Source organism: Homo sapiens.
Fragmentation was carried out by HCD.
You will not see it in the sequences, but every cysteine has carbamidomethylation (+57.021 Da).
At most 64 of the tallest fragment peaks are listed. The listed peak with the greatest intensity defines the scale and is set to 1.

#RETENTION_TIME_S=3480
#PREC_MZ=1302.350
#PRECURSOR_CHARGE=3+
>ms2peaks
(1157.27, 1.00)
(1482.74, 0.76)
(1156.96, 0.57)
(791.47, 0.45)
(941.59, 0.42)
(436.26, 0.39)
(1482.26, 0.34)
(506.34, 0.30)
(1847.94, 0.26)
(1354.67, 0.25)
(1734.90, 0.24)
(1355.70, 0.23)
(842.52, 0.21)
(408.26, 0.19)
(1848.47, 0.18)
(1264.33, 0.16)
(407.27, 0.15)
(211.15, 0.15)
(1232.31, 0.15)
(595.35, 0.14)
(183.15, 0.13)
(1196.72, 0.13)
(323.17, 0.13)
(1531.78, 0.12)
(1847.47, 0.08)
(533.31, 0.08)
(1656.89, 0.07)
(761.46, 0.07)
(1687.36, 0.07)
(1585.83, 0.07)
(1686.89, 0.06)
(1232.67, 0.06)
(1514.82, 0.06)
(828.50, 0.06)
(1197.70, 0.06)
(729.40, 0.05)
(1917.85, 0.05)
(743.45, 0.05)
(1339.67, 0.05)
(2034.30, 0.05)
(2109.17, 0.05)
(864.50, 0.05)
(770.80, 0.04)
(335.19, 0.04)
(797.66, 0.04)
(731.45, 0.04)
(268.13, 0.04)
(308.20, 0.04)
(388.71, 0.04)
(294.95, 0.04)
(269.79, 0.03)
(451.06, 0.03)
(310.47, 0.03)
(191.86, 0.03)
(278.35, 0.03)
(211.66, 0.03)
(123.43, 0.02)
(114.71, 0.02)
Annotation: y7 at 791.47; b10 at 941.59; b5 at 436.26; internal PPLVV at 506.34; y26++ at 1354.67; y34++ at 1734.90; b9 at 842.52; a5 at 408.26; internal PPLV at 407.27; b2 at 211.15; y5 at 595.35; a2 at 183.15; b13 at 1196.72; internal PPQ at 323.17; y30++ at 1531.78; y37++ at 1847.47; b6 at 533.31; y16 at 1656.89; y15 at 1585.83; y14 at 1514.82; y13++ at 729.40; b8 at 743.45; y3 at 335.19; b3 at 308.20
Possible peptides:
  LPPGAPPLVVPSAPPQEEAEAEAAAGGPHFLDPVFLSTK picked at isotope +1 (fairly high, 90%)
Calculated monoisotopic mass: 3903.0095 Da; Explained intensity: 45%; Protein: Arrestin domain-containing protein 1 (ARRDC1, Q8N5I2); Protein positions: 299-337; Protein's organism: Homo sapiens; Observed mass: 3904.028 Da (M+1 peak)